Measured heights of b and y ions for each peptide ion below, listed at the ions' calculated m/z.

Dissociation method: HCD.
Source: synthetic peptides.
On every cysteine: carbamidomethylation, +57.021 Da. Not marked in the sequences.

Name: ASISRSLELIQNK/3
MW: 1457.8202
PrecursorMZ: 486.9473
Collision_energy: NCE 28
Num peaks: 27
131.0815 15 y2 2+
147.1128 4 y1
159.0764 17 b2
251.6528 2 y4 2+
258.1505 1 b5 2+
261.1557 11 y2
301.6665 1 b6 2+
308.1949 4 y5 2+
358.2085 1 b7 2+
389.2143 12 y3
422.7298 2 b8 2+
479.2718 1 b9 2+
502.2984 21 y4
515.2936 1 b5
550.8248 5 y9 2+
594.3408 76 y10 2+
602.3256 5 b6
615.3824 15 y5
650.8828 100 y11 2+
694.3988 57 y12 2+
715.4097 5 b7
744.4250 10 y6
844.4523 11 b8
857.5091 1 y7
944.5411 1 y8
957.5364 4 b9
1070.6205 1 b10

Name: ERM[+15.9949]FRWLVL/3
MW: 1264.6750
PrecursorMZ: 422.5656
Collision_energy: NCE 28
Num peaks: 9
132.1019 48 y1
231.1703 4 y2
286.1510 1 b2
368.6816 10 b5 2+
461.7213 22 b6 2+
518.2633 100 b7 2+
567.7975 54 b8 2+
686.4348 1 y5
1035.5193 2 b7

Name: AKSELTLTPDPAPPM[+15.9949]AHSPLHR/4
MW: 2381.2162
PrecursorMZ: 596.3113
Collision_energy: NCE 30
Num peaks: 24
175.1190 4 y1
200.1394 4 b2
261.6610 1 y4 2+
386.8661 8 y10 3+
422.7424 6 b8 2+
442.8960 26 y12 3+
513.5893 11 y14 3+
522.3147 4 y4
529.2980 4 b5
531.2691 5 y9 2+
547.2719 5 y15 3+
579.7955 100 y10 2+
609.3467 4 y5
615.3140 9 y11 2+
630.3457 7 b6
653.3278 13 b19 3+
663.8404 60 y12 2+
721.3539 7 y13 2+
743.4298 12 b7
769.8802 19 y14 2+
844.4775 16 b8
1056.5571 7 b10
1061.5309 2 y9
1158.5836 4 y10

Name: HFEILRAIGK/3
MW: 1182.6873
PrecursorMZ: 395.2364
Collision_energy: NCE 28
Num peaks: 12
147.1128 32 y1
204.1343 26 y2
285.1346 39 b2
385.7660 12 y7 2+
398.7269 20 b6 2+
434.2454 30 b7 2+
450.2873 28 y8 2+
490.7874 36 b8 2+
519.2982 100 b9 2+
523.8215 87 y9 2+
527.2612 12 b4
657.4406 12 y6

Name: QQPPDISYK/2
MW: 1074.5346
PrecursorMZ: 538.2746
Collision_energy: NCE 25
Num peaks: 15
147.1128 3 y1
257.1244 26 b2
310.1761 2 y2
354.1772 1 b3
361.6896 1 y6 2+
397.2082 6 y3
410.2160 100 y7 2+
474.2453 1 y8 2+
510.2922 7 y4
566.2569 1 b5
625.3192 2 y5
722.3719 14 y6
819.4247 95 y7
929.4363 1 b8
947.4833 1 y8

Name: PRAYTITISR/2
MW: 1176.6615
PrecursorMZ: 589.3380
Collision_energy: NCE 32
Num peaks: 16
175.1190 72 y1
254.1611 63 b2
262.1510 8 y2
325.1983 7 b3
375.2350 6 y3
402.2242 11 b7 2+
476.2827 14 y4
488.2616 13 b4
540.8116 30 y9 2+
690.4145 23 y6
702.3933 19 b6
803.4410 39 b7
853.4778 33 y7
916.5251 24 b8
924.5149 100 y8
1003.5571 21 b9

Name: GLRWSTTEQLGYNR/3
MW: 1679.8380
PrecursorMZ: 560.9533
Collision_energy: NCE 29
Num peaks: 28
171.1128 1 b2
175.1190 5 y1
226.6162 1 y3 2+
289.1619 6 y2
311.6690 4 y5 2+
327.2139 4 b3
351.1901 1 b6 2+
375.6983 1 y6 2+
401.7140 2 b7 2+
440.2196 1 y7 2+
452.2252 13 y3
466.2352 7 b8 2+
490.7434 1 y8 2+
509.2467 100 y4
513.2932 3 b4
530.2645 7 b9 2+
586.8066 3 b10 2+
600.3253 6 b5
622.3307 41 y5
701.3729 14 b6
750.3893 19 y6
755.8735 1 y12 2+
802.4206 13 b7
812.4155 1 y13 2+
879.4319 5 y7
931.4632 16 b8
980.4796 1 y8
1059.5217 16 b9

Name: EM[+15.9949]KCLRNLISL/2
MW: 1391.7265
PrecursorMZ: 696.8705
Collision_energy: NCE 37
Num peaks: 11
132.1019 51 y1
219.1339 92 y2
277.0853 20 b2
474.7231 24 b7 2+
531.2651 20 b8 2+
715.4461 29 y6
828.5302 39 y7
948.4390 15 b7
988.5608 100 y8
1061.5231 26 b8
1116.6558 92 y9

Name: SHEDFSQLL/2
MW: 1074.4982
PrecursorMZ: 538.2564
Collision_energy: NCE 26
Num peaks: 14
132.1019 21 y1
225.0982 3 b2
245.1860 29 y2
308.6217 1 b5 2+
352.1377 7 b6 2+
354.1408 3 b3
373.2445 1 y3
416.1670 8 b7 2+
469.1678 4 b4
472.7090 6 b8 2+
616.2361 22 b5
703.2682 13 b6
831.3268 100 b7
944.4108 29 b8

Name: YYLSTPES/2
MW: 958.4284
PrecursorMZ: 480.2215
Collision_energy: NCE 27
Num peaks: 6
106.0499 100 y1
235.0925 14 y2
327.1339 88 b2
332.1452 53 y3
440.2180 22 b3
628.2977 25 b5

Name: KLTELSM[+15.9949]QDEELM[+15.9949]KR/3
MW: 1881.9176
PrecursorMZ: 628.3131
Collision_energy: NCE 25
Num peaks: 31
175.1190 6 y1
242.1863 19 b2
282.1703 2 y4 2+
303.2139 3 y2
343.2340 4 b3
346.6916 4 y5 2+
411.2129 24 y6 2+
450.2493 2 y3
468.7264 5 y7 2+
472.2766 4 b4
474.2469 2 b8 2+
531.7604 3 b9 2+
532.7557 4 y8 2+
563.3334 8 y4
585.3607 11 b5
596.2817 2 b10 2+
606.2734 6 y9 2+
649.7894 17 y10 2+
672.3926 5 b6
692.3760 10 y5
706.3314 15 y11 2+
770.8527 13 y12 2+
790.8627 5 b13 2+
819.4280 5 b7
821.3766 100 y13 2+
877.9186 64 y14 2+
936.4455 10 y7
947.4866 2 b8
1062.5135 7 b9
1064.5040 5 y8
1191.5562 4 b10

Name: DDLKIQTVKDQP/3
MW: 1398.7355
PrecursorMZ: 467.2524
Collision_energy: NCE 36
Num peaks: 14
116.0706 100 y1
231.0612 31 b2
244.1292 14 y2
344.1452 8 b3
344.1872 2 y6 2+
472.2402 3 b4
487.2511 9 y4
528.8060 5 y9 2+
585.3243 16 b5
586.3195 8 y5
687.3672 5 y6
713.3828 4 b6
814.4305 5 b7
815.4258 3 y7

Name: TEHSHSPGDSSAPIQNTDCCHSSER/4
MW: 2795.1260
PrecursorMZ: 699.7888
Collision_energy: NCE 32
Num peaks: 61
175.1190 8 y1
198.0873 1 b5 3+
228.0979 2 b4 2+
231.0975 6 b2
296.6273 1 b5 2+
304.1616 2 y2
308.1459 2 y5 2+
340.1433 3 b6 2+
368.1565 5 b3
388.1612 1 y6 2+
388.6697 2 b7 2+
391.1936 8 y3
417.1805 4 b8 2+
455.1885 4 b4
465.1788 1 y11 3+
468.1765 9 y7 2+
474.6939 24 b9 2+
478.2256 17 y4
502.8735 1 y12 3+
518.2100 19 b10 2+
525.6900 5 y8 2+
535.2244 58 y13 3+
558.9035 7 y14 3+
561.7260 16 b11 2+
576.2139 10 y9 2+
592.2474 8 b5
597.2445 17 b12 2+
615.2845 11 y5
633.2353 21 y10 2+
645.7709 5 b13 2+
679.2794 27 b6
697.2646 30 y11 2+
702.3129 2 b14 2+
706.6252 6 y19 3+
735.6359 1 y20 3+
753.8066 22 y12 2+
766.3422 1 b15 2+
775.3152 6 y6
776.3322 3 b7
802.3330 100 y13 2+
833.3536 2 b8
837.8516 11 y14 2+
881.3676 4 y15 2+
924.8836 3 y16 2+
935.3458 12 y7
948.3806 7 b9
982.3971 1 y17 2+
1010.9078 2 y18 2+
1011.4163 2 b19 2+
1035.4126 3 b10
1050.3728 12 y8
1059.4342 2 y19 2+
1102.9502 1 y20 2+
1122.4447 3 b11
1151.4204 8 y9
1193.4818 15 b12
1265.4634 14 y10
1393.5220 7 y11
1403.6187 1 b14
1506.6060 1 y12
1603.6588 1 y13

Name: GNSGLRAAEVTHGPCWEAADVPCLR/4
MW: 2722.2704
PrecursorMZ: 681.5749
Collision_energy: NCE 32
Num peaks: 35
172.0717 2 b2
175.1190 8 y1
273.1469 20 y4 2+
288.2030 3 y2
316.1252 2 b4
322.6811 1 y5 2+
429.2092 1 b5
448.2337 6 y3
545.2864 100 y4
565.2670 1 b16 3+
585.3104 2 b6
608.7926 1 y10 2+
625.8154 5 b13 2+
644.3549 18 y5
656.3475 2 b7
737.3343 1 y12 2+
754.3572 25 b15 2+
759.3818 24 y6
803.3915 1 y21 3+
830.4189 11 y7
847.3968 23 b16 2+
851.4093 3 y23 3+
856.4272 5 b9
901.4560 12 y8
911.9181 33 b17 2+
934.4326 1 y16 2+
947.4366 16 b18 2+
955.4955 4 b10
982.9552 3 b19 2+
1030.4987 2 y9
1040.4688 30 b20 2+
1056.5432 3 b11
1090.0029 2 b21 2+
1193.6022 7 b12
1250.6237 3 b13